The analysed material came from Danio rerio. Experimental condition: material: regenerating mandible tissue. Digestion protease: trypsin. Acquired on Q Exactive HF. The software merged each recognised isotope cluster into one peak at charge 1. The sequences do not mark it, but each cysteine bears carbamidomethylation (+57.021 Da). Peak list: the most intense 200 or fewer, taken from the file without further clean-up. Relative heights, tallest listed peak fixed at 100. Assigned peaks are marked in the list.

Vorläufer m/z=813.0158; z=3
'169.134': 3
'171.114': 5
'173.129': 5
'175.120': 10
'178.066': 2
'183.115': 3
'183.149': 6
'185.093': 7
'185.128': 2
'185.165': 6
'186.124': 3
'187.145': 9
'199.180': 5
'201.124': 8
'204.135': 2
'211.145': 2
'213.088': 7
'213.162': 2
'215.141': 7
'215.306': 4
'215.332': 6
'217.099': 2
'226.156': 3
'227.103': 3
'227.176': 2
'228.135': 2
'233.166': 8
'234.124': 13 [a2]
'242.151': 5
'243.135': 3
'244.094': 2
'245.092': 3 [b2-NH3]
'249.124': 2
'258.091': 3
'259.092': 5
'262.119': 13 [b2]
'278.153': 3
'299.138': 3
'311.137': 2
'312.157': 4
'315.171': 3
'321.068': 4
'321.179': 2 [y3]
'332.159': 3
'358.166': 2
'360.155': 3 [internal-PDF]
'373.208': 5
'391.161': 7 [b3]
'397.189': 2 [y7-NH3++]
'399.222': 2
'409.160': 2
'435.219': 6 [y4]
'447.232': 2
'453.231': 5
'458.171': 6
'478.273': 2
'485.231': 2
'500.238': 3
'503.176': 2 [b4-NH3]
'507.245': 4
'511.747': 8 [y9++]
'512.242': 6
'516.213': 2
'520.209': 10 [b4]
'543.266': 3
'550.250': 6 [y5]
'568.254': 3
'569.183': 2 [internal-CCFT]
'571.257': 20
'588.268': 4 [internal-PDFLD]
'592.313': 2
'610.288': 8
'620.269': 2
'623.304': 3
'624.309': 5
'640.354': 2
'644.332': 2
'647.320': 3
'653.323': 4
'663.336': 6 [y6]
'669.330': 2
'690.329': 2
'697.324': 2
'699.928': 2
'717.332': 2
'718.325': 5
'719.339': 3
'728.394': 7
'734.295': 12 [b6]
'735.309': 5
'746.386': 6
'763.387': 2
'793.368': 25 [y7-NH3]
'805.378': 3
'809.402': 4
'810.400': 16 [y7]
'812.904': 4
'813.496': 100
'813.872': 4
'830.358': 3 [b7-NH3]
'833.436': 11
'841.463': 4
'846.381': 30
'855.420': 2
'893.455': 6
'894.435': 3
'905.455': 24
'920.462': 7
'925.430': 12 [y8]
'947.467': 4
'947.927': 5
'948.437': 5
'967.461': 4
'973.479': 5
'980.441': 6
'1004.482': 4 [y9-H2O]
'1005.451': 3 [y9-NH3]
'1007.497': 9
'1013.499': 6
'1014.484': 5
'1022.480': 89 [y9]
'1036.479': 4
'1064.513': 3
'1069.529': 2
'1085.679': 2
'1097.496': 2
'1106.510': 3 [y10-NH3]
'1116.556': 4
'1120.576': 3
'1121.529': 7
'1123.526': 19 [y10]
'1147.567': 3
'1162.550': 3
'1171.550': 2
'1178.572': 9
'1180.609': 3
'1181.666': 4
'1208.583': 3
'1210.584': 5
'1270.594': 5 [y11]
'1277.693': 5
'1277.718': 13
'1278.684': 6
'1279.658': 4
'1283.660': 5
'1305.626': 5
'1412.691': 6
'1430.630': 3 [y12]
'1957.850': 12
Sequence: NFEEVDICCFTPDFLDNSSK - 99%
Monoisotopic mass: 2436.0250 Da
Error: +0.2 ppm
Intensity explained: 29%
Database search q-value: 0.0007
Protein match: Uncharacterized protein LOC559822 (zgc:162184, A4QNV6)
Position in protein: 333-352
Protein's organism: Danio rerio
Observed mass: 2436.026 Da
Residues whose order the peaks leave open: N1-F2, V5-D6, I7-C8, S18-K20